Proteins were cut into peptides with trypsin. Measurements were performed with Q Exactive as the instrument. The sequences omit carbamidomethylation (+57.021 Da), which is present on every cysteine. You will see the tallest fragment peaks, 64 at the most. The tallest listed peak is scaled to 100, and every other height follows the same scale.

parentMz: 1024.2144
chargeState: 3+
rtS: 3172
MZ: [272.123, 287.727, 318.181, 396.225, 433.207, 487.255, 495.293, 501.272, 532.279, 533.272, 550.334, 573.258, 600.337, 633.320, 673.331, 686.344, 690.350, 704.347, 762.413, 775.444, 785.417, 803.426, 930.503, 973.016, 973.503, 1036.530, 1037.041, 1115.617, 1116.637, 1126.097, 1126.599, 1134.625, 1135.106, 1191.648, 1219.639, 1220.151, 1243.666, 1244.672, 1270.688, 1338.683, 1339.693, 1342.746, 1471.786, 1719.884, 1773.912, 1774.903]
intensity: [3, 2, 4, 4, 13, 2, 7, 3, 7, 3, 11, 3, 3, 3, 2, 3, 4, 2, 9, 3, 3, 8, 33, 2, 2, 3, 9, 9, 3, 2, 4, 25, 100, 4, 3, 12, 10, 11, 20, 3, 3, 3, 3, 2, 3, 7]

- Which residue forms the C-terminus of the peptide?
  R, arginine.

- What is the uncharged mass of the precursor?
  Computed: 3069.621 Da. Method: (m/z − 1.00728) × 3.

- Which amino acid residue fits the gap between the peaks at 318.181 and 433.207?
  gap=115.026; residue=aspartate (D); residue mass=115.027

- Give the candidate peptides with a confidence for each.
  GFLDVTGLPVGAAVSSEQVGAGKPAPDVYLR 99%

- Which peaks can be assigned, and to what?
  318.18 is b3, 396.23 is internal PVGAA, 433.21 is b4, 495.29 is internal PVGAAV, 532.28 is b5, 550.33 is y4, 633.32 is b6, 690.35 is b7, 762.41 is y6, 785.42 is b8-H2O, 803.43 is b8, 930.50 is y8, 1036.53 is y21^2, 1115.62 is y10, 1126.10 is y23-NH3^2, 1126.60 is y23-NH3^2 iso1, 1219.64 is y25^2, 1243.67 is y12, 1244.67 is y12 iso1, 1342.75 is y13, 1471.79 is b16, 1773.91 is y17

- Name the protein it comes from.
  HAD family hydrolase (RAM_47595, A0A9R0UG05), residues 115 to 145.

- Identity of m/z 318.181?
  m/z 318.181 is b3: the first 3 residues (GFL), charge 1+.

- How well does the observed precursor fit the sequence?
  The expected m/z is 1024.2118, making the error +2.6 ppm.

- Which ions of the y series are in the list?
  y4, y6, y8, y10, y12, y13, y17, y21 and y25.